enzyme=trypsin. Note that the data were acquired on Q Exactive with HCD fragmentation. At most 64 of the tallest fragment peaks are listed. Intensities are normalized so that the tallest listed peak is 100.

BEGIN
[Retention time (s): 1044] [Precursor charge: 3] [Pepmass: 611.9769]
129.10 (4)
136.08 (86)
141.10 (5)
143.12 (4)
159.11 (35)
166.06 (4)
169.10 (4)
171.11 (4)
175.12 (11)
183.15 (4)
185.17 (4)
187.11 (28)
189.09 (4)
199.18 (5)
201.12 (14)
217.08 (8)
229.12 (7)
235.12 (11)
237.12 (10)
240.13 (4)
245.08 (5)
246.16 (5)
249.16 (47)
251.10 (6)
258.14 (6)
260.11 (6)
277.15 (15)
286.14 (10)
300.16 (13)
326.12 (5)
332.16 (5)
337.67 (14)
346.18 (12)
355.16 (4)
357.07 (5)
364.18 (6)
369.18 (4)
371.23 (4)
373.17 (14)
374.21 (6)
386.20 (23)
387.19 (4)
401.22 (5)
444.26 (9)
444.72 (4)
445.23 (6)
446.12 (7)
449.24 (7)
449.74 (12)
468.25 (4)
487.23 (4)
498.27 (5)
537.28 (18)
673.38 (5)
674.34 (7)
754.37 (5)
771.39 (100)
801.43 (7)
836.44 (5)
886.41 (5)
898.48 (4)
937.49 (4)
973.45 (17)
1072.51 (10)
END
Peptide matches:
* IYSVADIVSDPHYQAR (confidence 99%)
Modified residues: none; Molecular formula: C82H124N22O26; Calculated mass: 1832.9057 Da; Precursor mass error: +1.7 ppm; Matched intensity: 76%; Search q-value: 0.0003
Ions assigned: 136.08 -> imm(Y), 143.12 -> internal VA-CO, 159.11 -> internal SV-CO, 169.10 -> internal SV-H2O, 171.11 -> internal VA, 175.12 -> y_1, 187.11 -> internal SV, 201.12 -> internal DI-CO, 229.12 -> internal DI, 235.12 -> internal PH, 240.13 -> internal SVA-H2O, 246.16 -> y_2, 249.16 -> a_2, 251.10 -> internal YS, 258.14 -> internal SVA, 277.15 -> b_2, 286.14 -> internal VAD, 300.16 -> internal ADI, 337.67 -> y_5^2, 346.18 -> b_3-H2O, 364.18 -> b_3, 373.17 -> internal SVAD, 374.21 -> y_3, 386.20 -> y_6^2, 487.23 -> y_8^2, 537.28 -> y_4, 674.34 -> y_5, 754.37 -> y_6-NH3, 771.39 -> y_6, 886.41 -> y_7, 973.45 -> y_8, 1072.51 -> y_9